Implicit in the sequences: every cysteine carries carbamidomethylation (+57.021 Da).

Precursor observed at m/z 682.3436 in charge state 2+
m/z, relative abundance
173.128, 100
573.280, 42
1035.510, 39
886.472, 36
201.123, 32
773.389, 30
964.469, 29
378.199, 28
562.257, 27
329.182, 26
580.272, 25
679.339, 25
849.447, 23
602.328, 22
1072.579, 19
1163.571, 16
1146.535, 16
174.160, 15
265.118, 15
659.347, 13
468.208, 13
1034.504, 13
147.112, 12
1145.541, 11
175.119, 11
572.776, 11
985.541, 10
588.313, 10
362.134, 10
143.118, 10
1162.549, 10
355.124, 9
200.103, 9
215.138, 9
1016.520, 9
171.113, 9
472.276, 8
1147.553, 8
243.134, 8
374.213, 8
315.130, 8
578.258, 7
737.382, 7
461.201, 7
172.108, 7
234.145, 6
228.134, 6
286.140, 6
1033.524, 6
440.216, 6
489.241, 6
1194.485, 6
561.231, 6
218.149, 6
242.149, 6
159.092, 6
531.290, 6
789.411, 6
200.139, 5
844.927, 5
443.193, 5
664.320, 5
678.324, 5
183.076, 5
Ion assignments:
147.11: y1+
234.15: y2+
378.20: y4+
580.27: y5+
679.34: y6+
849.45: y8+
964.47: y9+
1035.51: y10+
1163.57: y11+
201.12: b2+
329.18: b3+
562.26: y5-H2O+
1146.54: y11-NH3+
573.28: y11-H2O++
173.13: a2+
143.12: int. GL-CO
171.11: int. GL
172.11: int. QA-CO
200.10: int. QA
242.15: int. IQ
286.14: int. DGL
315.13: int. QAD
159.09: Imm-W
Best hit: SIQADGLVW[Oxidation]GSSK, 90%
PTMs: oxidation on W9
Chemical formula: C59H94N16O21
Precursor mass error: -3.9 ppm
Neutral mass: 1362.673 Da
Order taken from the database: S1-I2, G6-L7, G10-S11

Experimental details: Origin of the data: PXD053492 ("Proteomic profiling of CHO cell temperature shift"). In terms of species, the sample is from Cricetulus griseus. The study asks how lowering culture temperature changes the proteome of a monoclonal antibody-producing CHO-K1 cell line. Shake-flask cultures were grown at 37 °C, and after 48 h some flasks were shifted to 31 °C while the others stayed at 37 °C. Cells were sampled for label-free LC-MS/MS proteomics. Recorded for this sample: strain: CHO-K1 (monoclonal antibody producing); material: cells; medium: SFM-II; treatment: temperature shift to 31 °C. The proteins underwent trypsin digestion. Fragmentation by HCD; spectra measured on Orbitrap Eclipse.